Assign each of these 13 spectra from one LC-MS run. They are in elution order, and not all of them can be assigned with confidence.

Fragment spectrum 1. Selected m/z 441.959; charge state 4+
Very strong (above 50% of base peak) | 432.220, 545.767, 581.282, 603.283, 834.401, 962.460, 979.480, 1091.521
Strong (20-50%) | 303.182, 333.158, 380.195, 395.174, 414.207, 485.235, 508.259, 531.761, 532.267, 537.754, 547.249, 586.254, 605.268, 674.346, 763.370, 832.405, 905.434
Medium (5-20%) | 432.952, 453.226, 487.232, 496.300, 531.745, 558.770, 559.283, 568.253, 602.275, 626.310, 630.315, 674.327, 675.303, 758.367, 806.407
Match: FGQGVHHAAGQAGN[Deamidated]EAGR [0.70] / FGQGVHHAAGQAGNEAGR isolated at M+1 [0.25]
Either deamidation, or the instrument picked a heavier isotope.
Peaks accounted for under the best match: 303.182 [y3], 432.220 [y4], 547.249 [y5], 675.303 [y7], 333.158 [b3], 626.310 [b6], 763.370 [b7], 834.401 [b8], 905.434 [b9], 453.226 [b9^2], 962.460 [b10], 545.767 [b11^2], 581.282 [b12^2], 414.207 [y4-H2O], 586.254 [y6-H2O], 806.407 [a8]

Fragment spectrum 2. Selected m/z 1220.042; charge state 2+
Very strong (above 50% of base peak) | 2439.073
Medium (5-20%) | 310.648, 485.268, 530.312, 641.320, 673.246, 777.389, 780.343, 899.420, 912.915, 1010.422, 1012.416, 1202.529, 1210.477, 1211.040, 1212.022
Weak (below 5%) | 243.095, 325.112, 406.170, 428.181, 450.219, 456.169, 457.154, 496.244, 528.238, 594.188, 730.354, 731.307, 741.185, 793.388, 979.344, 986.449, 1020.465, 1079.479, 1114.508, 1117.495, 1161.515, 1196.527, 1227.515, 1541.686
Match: VDNALQSGNSQESVTEQDSKDST [0.90]
Peaks accounted for: 450.219 [y4], 780.343 [y7], 1010.422 [y9], 1196.527 [y11], 1020.465 [y19^2], 641.320 [b6], 899.420 [b9], 986.449 [b10], 1114.508 [b11], 1161.515 [y22-H2O^2], 496.244 [b5-NH3], 1211.040 [p-H2O^2], 2439.073 [p]

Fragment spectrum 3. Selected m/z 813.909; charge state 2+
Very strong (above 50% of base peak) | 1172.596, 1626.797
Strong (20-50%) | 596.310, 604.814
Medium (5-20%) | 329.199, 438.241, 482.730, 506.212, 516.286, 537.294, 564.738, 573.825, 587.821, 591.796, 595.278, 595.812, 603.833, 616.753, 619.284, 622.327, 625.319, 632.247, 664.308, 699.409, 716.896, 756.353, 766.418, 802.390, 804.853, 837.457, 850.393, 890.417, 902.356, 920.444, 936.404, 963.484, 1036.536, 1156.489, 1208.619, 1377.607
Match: TN[Ammonia-loss]ETYGKLEAVQYK [0.30] / something unlisted [0.70]
Peaks accounted for: 438.241 [y3], 537.294 [y4], 890.417 [b8], 1626.797 [p]

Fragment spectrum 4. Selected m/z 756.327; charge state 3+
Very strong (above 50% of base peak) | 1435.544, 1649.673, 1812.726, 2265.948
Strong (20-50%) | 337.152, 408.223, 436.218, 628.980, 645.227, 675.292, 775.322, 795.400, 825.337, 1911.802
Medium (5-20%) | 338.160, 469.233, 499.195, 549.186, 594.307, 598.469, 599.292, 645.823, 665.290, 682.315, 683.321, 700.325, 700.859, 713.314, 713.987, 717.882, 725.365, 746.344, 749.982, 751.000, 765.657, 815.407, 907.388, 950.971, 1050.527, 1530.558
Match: unknown

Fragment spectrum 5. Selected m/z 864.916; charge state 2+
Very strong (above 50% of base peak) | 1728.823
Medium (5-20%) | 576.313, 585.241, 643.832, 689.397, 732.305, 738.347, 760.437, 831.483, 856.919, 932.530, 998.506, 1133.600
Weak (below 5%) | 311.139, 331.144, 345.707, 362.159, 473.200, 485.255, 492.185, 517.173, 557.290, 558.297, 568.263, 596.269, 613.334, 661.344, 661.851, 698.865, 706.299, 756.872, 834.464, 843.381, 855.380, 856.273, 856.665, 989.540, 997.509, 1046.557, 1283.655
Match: unknown

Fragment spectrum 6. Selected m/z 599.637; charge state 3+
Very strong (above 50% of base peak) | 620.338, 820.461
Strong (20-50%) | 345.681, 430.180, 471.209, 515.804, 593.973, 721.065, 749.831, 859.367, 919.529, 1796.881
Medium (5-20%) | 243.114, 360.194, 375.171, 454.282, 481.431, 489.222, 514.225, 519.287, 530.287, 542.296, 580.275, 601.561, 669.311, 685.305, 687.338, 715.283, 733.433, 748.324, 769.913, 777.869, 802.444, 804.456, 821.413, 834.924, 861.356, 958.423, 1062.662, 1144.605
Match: EEM[Oxidation]TKNQVSLTC[Carbamidomethyl]LVK isolated at M+1 [0.90]
Peaks accounted for: 519.287 [y4], 620.338 [y5], 733.433 [y6], 820.461 [y7], 919.529 [y8], 802.444 [y7-H2O], 1144.605 [y10-NH3], 859.367 [b7-H2O], 430.180 [b7-H2O^2], 958.423 [b8-H2O], 580.275 [b10-NH3^2], 375.171 [int. LTC[Carbamidomethyl]]

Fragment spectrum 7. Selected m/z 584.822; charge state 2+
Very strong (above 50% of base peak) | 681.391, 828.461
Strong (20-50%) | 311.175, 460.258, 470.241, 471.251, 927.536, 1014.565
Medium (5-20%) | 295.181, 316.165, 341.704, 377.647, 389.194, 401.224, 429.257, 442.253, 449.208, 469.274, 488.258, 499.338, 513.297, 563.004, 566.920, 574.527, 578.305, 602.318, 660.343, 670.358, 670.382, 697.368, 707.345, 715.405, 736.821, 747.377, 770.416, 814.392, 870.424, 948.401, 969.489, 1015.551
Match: GPSVFPLAPS[Dehydrated]SK [0.20] / GPSVFPLAPSS[Dehydrated]K [0.20] / something unlisted [0.60]
Same sequence; the site is what is uncertain.
Peaks accounted for under the best match: 471.251 [y5], 681.391 [y7], 828.461 [y8], 927.536 [y9], 1014.565 [y10], 488.258 [b5], 470.241 [b5-H2O], 460.258 [a5]

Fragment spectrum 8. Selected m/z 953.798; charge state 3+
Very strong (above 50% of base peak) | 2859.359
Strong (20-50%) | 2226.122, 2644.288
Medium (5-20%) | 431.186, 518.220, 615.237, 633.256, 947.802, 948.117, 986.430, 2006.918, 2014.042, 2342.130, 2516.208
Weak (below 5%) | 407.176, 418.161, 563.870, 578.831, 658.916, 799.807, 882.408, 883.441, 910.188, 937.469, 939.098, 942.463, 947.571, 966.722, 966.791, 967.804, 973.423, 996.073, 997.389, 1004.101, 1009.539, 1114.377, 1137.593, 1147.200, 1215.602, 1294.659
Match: SQQSSDPDPNC[Carbamidomethyl]VDRPVEGYLAVAVVR isolated at M+1 [0.55] / something unlisted [0.45]
Peaks accounted for: 947.571 [y9], 2014.042 [y18], 2226.122 [y20], 431.186 [b4], 518.220 [b5], 633.256 [b6], 615.237 [b6-H2O]

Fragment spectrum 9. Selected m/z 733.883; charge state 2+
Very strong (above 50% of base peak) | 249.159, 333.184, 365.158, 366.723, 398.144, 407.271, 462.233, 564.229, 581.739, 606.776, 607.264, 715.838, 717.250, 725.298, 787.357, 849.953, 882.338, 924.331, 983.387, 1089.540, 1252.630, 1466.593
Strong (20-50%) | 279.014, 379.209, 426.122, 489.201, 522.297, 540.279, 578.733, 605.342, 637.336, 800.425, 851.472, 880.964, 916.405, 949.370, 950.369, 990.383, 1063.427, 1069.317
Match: TLYNN[Deamidated]QPIDFLK [0.35] / TLYN[Deamidated]NQPIDFLK [0.35] / TLYNNQ[Deamidated]PIDFLK [0.25]
Same sequence; the site is what is uncertain.
Peaks accounted for under the best match: 407.271 [y3], 522.297 [y4], 366.723 [y6^2], 1089.540 [y9], 1252.630 [y10], 607.264 [b5]

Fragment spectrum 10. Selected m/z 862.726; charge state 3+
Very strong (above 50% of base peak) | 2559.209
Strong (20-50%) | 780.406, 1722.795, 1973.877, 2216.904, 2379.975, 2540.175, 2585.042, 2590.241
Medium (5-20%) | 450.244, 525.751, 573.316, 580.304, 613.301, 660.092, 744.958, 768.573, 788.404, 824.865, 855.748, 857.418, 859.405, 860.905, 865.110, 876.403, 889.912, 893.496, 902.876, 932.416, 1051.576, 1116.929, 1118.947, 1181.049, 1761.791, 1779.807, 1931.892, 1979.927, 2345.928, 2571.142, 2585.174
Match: NVVDGQPFTNWYDN[Deamidated]GSNQVAFGR [0.30] / NVVDGQPFTNWYDNGSN[Deamidated]QVAFGR [0.10] / something unlisted [0.60]
Same sequence; the site is what is uncertain.
Peaks accounted for under the best match: 450.244 [y4], 525.751 [y10^2], 1973.877 [y17], 613.301 [b6], 857.418 [b8]

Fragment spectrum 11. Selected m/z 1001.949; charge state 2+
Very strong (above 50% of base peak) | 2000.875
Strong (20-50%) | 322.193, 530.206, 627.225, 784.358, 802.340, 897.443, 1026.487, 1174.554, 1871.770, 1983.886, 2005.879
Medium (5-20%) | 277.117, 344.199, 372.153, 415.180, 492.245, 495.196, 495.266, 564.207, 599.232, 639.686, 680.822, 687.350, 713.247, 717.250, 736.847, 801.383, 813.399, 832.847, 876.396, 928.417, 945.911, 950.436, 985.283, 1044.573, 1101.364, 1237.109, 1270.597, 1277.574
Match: LGDEDNWFEINQHTGDL [0.90]
Peaks accounted for: 784.358 [y7], 897.443 [y8], 1026.487 [y9], 415.180 [b4], 530.206 [b5], 1871.770 [b16], 627.225 [b6-NH3]

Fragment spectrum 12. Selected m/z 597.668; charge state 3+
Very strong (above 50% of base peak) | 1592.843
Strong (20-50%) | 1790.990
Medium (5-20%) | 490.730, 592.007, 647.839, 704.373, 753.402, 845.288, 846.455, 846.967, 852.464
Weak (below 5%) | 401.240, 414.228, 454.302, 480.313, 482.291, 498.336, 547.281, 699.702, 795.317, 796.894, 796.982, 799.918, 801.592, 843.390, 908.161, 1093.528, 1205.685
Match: VVSVLTVLHQDWLN[Ammonia-loss]GK [0.65] / VVSVLTVLHQ[Ammonia-loss]DWLNGK [0.05] / something unlisted [0.30]
Same sequence; the site is what is uncertain.
Peaks accounted for under the best match: 414.228 [y4], 843.390 [y7], 490.730 [y8^2], 1093.528 [y9], 547.281 [y9^2], 753.402 [y13^2], 1592.843 [y14], 846.455 [y15^2], 498.336 [b5], 480.313 [b5-H2O], 401.240 [int. SVLT]

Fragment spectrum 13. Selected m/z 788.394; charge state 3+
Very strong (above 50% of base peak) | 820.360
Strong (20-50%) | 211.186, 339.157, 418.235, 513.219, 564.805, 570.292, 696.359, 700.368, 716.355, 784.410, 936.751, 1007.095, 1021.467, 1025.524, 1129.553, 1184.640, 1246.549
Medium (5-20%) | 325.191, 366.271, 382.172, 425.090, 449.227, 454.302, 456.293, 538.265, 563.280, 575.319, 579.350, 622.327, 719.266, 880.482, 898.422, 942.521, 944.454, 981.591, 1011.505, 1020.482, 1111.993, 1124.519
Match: EGLALIN[Deamidated]GTQMITSLGC[Carbamidomethyl]EAVER [0.50] / something unlisted [0.50]
Peaks accounted for: 382.172 [y6^2], 820.360 [y7], 1020.482 [y9], 1129.553 [b11], 579.350 [b6-H2O]

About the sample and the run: The digest was prepared with trypsin. The experiment used Q Exactive as its mass spectrometer.